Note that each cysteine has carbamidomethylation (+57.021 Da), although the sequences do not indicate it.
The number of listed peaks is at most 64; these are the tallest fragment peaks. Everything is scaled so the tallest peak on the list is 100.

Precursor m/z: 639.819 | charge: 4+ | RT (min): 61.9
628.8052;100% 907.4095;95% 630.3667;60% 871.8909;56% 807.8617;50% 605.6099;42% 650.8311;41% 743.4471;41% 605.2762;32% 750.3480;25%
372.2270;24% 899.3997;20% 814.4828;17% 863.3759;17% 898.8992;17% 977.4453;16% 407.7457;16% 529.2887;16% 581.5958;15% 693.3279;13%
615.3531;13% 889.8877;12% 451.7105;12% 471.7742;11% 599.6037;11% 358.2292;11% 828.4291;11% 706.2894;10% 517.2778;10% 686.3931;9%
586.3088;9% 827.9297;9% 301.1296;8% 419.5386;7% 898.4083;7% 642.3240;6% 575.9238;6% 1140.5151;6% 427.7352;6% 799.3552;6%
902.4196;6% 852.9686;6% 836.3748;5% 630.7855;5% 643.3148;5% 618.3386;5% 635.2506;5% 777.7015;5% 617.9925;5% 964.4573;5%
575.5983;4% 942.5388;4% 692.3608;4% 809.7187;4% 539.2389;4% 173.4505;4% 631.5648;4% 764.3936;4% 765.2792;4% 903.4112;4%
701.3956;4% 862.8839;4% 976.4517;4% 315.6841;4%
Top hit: EMNQALQALQEENRLLQEENR (prob. 0.60)
Fragment annotation: {"y8++": 529.2887, "y9++": 586.3088, "y10++": 650.8311, "y10-NH3++": 642.3240}

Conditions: The origin of the sample is Mus musculus. Sample details: run type: fraction series; strain: C57BL/6; material: cerebellum; extract: synaptosome fraction; treatment: DSSO cross-linking; fraction: SCX fraction 17. Enzyme used for proteolysis: trypsin. Instrument: LTQ Orbitrap Elite (fragmentation by CID).